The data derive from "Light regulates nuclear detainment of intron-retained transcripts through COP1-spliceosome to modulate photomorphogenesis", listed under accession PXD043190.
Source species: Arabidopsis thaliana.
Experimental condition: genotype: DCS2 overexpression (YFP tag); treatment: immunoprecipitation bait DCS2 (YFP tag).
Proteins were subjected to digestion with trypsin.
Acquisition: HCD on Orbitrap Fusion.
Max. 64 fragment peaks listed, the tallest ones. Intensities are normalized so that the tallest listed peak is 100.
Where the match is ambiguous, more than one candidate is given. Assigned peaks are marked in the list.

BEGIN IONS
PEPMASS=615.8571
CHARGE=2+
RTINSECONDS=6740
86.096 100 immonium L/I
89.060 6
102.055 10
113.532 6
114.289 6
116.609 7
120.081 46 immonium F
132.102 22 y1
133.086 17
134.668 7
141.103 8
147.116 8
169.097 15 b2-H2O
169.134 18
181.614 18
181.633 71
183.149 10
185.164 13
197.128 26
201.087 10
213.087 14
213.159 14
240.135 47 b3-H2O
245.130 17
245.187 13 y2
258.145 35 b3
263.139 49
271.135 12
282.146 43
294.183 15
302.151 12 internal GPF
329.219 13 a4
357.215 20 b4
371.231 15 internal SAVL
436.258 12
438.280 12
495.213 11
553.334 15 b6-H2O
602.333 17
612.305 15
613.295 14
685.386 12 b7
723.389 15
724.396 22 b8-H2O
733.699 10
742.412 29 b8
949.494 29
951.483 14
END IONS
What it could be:
* VSAVLTNGPFIL [99%]
PTMs: none
Elemental formula: C58H95N13O16
Bonds covered: 6 of 11
Peptide ends: one end was not made by the enzyme